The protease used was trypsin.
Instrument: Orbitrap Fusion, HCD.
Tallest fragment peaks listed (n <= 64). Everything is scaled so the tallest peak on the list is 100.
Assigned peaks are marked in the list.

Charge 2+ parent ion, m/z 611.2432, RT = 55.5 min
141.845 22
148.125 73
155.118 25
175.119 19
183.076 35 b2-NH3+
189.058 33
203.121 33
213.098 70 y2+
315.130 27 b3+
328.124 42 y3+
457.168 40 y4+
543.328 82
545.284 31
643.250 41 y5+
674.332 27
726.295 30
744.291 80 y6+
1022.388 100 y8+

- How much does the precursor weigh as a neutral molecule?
  1220.472 Da, the result of (m/z minus 1.00728) times 2.

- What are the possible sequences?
  AQDYTWEDHG
Est. probability: 99%